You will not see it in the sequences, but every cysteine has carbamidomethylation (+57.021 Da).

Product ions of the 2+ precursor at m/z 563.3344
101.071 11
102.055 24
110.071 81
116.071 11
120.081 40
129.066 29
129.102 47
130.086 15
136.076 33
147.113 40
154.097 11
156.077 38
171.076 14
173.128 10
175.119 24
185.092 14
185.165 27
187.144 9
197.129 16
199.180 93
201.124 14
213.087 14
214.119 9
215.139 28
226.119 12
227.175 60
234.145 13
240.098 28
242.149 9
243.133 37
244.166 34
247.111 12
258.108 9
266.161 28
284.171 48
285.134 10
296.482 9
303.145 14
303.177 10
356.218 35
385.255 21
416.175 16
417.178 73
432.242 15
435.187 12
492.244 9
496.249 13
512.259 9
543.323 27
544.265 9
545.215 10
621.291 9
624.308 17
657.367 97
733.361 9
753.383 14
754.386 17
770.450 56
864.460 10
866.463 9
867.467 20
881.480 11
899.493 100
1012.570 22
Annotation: 102.055 [imm(E)], 175.119 [y1], 199.180 [a2], 227.175 [b2], 356.218 [b3], 385.255 [y3], 543.323 [y5], 657.367 [y6], 770.450 [y7], 881.480 [y8-H2O], 899.493 [y8], 1012.570 [y9]
Possible identities: {"ILEINGTPIR": "near certain, 99%"}
PTMs: none | Elemental formula: C50H88N14O15 | Calculated monoisotopic mass: 1124.6554 Da | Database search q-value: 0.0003

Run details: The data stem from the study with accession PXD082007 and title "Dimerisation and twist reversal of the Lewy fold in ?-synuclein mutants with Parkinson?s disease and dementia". Taxon: Homo sapiens. Sample conditions: material: brain; extract: sarkosyl-insoluble fraction; clinical group: Parkinson's disease; method: label-free LC-MS/MS, Q Exactive Plus. Proteins were proteolysed with trypsin. Fragment ions were generated by HCD.